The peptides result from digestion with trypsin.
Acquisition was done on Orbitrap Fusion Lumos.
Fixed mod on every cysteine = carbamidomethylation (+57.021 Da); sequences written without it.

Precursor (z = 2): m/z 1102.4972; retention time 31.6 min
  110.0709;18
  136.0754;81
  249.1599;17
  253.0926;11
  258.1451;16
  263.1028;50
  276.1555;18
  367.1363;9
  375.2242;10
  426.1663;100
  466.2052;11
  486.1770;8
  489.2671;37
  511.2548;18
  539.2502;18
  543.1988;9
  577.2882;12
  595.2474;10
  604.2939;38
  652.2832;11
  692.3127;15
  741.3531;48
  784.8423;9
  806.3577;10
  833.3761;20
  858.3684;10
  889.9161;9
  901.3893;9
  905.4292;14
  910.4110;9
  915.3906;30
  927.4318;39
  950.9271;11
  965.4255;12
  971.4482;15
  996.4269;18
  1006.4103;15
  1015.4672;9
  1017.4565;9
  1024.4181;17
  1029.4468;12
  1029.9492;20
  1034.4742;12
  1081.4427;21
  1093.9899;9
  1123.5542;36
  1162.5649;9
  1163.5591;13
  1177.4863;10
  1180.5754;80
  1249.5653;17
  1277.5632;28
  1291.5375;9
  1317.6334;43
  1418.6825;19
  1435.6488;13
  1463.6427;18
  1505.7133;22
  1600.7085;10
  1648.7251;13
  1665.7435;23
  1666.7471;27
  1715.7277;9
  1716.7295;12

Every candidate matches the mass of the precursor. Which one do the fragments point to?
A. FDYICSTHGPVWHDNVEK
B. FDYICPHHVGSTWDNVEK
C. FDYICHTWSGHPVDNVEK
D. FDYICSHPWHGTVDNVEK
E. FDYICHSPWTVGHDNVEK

FDYICSTHGPVWHDNVEK, option A.

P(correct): 0.99
Fragment ions: 276.1555 y2 | 375.2242 y3 | 489.2671 y4 | 604.2939 y5 | 741.3531 y6 | 927.4318 y7 | 1123.5542 y9 | 1180.5754 y10 | 1317.6334 y11 | 1418.6825 y12 | 1505.7133 y13 | 1665.7435 y14 | 833.3761 y14++ | 889.9161 y15++ | 971.4482 y16++ | 263.1028 b2 | 426.1663 b3 | 539.2502 b4 | 1024.4181 b8 | 1081.4427 b9 | 1277.5632 b11 | 1463.6427 b12 | 1600.7085 b13 | 1715.7277 b14 | 858.3684 b14++ | 915.3906 b15++ | 1029.4468 b17++ | 258.1451 y2-H2O | 910.4110 y7-NH3 | 1162.5649 y10-H2O | 1163.5591 y10-NH3 | 1648.7251 y14-NH3 | 1006.4103 b8-H2O | 511.2548 a4 | 996.4269 a8 | 1249.5653 a11 | 1435.6488 a12 | 1093.9899 parent-NH3++ | 253.0926 int(HD) | 367.1363 int(HDN) | 466.2052 int(HDNV) | 486.1770 int(CSTH) | 110.0709 Imm-H | 136.0754 Imm-Y | 1029.9492 b17++ M+1 | 1666.7471 y14 M+1 | 1716.7295 b14 M+1